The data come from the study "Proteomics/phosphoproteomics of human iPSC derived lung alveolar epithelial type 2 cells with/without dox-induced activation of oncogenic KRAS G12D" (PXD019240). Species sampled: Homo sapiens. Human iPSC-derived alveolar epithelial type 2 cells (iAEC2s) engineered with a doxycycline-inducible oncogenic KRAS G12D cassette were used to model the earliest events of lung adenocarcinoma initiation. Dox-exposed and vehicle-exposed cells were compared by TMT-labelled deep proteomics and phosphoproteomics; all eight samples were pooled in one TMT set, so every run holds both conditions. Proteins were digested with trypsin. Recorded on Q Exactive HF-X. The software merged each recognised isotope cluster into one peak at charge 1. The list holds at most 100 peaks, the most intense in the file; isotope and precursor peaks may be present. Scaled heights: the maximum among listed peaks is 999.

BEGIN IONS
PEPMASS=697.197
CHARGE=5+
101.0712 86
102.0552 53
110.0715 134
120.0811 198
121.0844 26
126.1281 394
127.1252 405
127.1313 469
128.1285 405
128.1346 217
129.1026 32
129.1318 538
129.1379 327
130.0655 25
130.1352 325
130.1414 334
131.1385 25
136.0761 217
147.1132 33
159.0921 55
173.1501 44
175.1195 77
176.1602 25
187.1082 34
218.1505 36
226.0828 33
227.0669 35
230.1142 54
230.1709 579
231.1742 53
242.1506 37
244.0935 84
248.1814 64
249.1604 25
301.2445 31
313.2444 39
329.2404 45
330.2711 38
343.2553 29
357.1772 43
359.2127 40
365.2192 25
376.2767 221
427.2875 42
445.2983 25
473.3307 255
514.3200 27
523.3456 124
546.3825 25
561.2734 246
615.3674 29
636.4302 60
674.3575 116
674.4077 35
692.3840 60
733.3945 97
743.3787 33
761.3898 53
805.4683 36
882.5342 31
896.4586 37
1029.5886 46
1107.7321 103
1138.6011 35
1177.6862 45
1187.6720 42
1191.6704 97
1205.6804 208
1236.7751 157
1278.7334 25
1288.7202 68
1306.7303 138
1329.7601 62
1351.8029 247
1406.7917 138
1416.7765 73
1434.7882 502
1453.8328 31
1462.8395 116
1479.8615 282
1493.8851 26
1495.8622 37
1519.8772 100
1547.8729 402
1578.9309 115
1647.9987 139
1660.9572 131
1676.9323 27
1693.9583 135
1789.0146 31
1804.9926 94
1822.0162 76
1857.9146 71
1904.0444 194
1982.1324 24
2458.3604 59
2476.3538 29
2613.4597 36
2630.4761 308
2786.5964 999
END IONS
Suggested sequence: (tmt)-ESDLSSK(tmt)TQLLQDVQDENK(tmt)LFK(tmt) (99%)
Intensity explained: 72% | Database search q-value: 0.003 | Observed mass: 3480.949 Da
Labelled peaks: y1 (376.2767); y2 (523.3456); y3 (636.4302); y5 (1107.7321); y6 (1236.7751); y7 (1351.8029); y8 (1479.8615); y9 (1578.9309); y10 (1693.9583); y11 (1822.0162); b1 (359.2127); b3 (561.2734); b4 (674.3575); b5 (761.3898); b7 (1205.6804); b8 (1306.7303); b9 (1434.7882); b10 (1547.8729); b11 (1660.9572); b12 (1789.0146); b13 (1904.0444); y8-NH3 (1462.8395); y10-NH3 (1676.9323); y11-NH3 (1804.9926); b5-H2O (743.3787); b7-H2O (1187.6720); b8-H2O (1288.7202); b9-H2O (1416.7765); a5 (733.3945); a7 (1177.6862); a8 (1278.7334); a9 (1406.7917); a10 (1519.8772); int TQ (230.1142); int QL (242.1506); int QD (244.0935); int LQD (357.1772); int SK(tmt)-H2O (427.2875); int SK(tmt) (445.2983); int SK(tmt)TQ (674.4077); imm(Q) (101.0712); imm(E) (102.0552); imm(F) (120.0811); tag ion (230.1709); reporter ion (126.1281); reporter ion (127.1252); reporter ion (127.1313); reporter ion (128.1285); reporter ion (128.1346); reporter ion (129.1318); reporter ion (129.1379); reporter ion (130.1352); reporter ion (130.1414); reporter ion (131.1385); imm(F) M+1 (121.0844); tag ion M+1 (231.1742)